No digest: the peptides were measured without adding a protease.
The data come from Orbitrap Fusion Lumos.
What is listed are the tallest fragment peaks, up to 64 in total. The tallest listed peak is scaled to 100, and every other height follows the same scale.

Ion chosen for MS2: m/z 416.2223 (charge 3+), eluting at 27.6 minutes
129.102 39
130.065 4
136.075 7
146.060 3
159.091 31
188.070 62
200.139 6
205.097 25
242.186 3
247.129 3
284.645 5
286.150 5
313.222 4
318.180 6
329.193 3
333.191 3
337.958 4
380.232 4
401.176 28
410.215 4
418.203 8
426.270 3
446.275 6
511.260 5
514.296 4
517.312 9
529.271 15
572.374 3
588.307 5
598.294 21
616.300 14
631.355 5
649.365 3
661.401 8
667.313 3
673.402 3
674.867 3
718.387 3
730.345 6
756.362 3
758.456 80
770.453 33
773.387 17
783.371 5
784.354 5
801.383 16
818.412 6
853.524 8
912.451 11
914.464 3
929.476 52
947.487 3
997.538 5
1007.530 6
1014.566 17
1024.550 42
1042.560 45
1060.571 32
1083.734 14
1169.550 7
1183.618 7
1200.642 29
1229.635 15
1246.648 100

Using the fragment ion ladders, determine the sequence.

The precursor appears at m/z 416.2223 with charge 3+; its neutral mass is 1245.645 Da.

y ladder from the C-terminus, baseline water + proton = 19.018:
y1 205.097: +186.079 = W
y2 318.180: +113.083 = L/I
y3 446.275: +128.095 = K
y4 517.312: +71.037 = A
y5 631.355: +114.043 = N
y6 718.387: +87.032 = S
The gap from the last y ion to the whole peptide (MH+) is 528.27, which corresponds to a gap (residues unknown)

The b series is read from the N-terminus and starts from a proton (1.007):
b2 286.150: +285.143 = a gap, perhaps E + R, or V + W
b3 401.176: +115.026 = D
b4 529.271: +128.095 = K
b5 616.300: +87.029 = S
b6 730.345: +114.045 = N
b7 801.383: +71.038 = A
b8 929.476: +128.093 = K
b9 1042.560: +113.084 = L/I
What is left from the last b ion to MH+ less water: 186.08 = W

That gives [285.143 Da]DKSNAKLW; these steps do not settle the rest. Mass does not tell L from I, so L stands for either.

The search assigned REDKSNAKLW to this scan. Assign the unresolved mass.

Gap 285.143 -> RE (285.144)
The whole peptide comes to 1245.647 Da, against 1245.645 measured.

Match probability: 0.99
Annotation: y1 (205.097), y2 (318.180), y3 (446.275), y4 (517.312), y5 (631.355), y6 (718.387), b2 (286.150), b3 (401.176), b4 (529.271), b5 (616.300), b6 (730.345), b7 (801.383), b8 (929.476), b9 (1042.560), b4-H2O (511.260), b5-H2O (598.294), b7-H2O (783.371), b7-NH3 (784.354), b8-NH3 (912.451), b9-H2O (1024.550), a5 (588.307), a7 (773.387), a9 (1014.566), p-H2O³⁺ (410.215), p (1246.648), internal AKL (313.222), imm(W) (159.091)